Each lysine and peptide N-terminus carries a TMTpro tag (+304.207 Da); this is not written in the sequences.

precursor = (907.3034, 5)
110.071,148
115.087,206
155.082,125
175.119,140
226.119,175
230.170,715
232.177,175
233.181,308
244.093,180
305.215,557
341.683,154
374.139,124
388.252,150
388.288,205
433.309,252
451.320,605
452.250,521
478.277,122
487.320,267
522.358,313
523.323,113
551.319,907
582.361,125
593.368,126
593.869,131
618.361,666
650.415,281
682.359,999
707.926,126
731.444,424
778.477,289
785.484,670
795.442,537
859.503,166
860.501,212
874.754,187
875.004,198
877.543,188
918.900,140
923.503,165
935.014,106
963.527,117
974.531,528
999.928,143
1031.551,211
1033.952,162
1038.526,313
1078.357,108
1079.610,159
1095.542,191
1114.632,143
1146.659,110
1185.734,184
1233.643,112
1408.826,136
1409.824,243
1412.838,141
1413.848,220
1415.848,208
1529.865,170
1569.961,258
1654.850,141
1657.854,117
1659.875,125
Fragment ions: 451.320 (y1 +K); 522.358 (y2 +A); 650.415 (y3 +Q); 778.477 (y4 +Q); 877.543 (y5 +V); 1569.961 (y8 +PYK); 785.484 (y8^2); 918.900 (y16^3); 999.928 (y19^3 +GAD); 1146.659 (y23^3); 452.250 (b1 +M(ox)); 551.319 (b2 +V); 682.359 (b3 +M); 795.442 (b4 +I); 923.503 (b5 +Q); 1038.526 (b6 +D); 1095.542 (b7 +G); 433.309 (y1-18); 487.320 (b2-64); 618.361 (b3-64); 731.444 (b4-64); 859.503 (b5-64); 974.531 (b6-64); 1031.551 (b7-64); 523.323 (a2); 155.082 (int GP); 226.119 (int PQ); 244.093 (int QD); 305.215 (tag ion)
Proposed peptide: M(ox)VMIQDGPQNTGADKPLRITGDPYKVQQAK
Confidence: almost certain
Modifications: oxidation on M1
Chemical formula: C174[13C]28H335N45[15N]8O58S2
Precursor mass error: -5.1 ppm
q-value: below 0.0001
Source protein: Far upstream element-binding protein 1 (FUBP1, Q96AE4)
Location: 219-248
Species: Homo sapiens
Observed mass: 4531.481 Da

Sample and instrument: Taxon: Homo sapiens. Sample conditions: strain: LNCaP; material: nuclear lysate. The peptides come from proteins digested with trypsin. The instrument in this experiment was Orbitrap Exploris 480; ions were fragmented by HCD.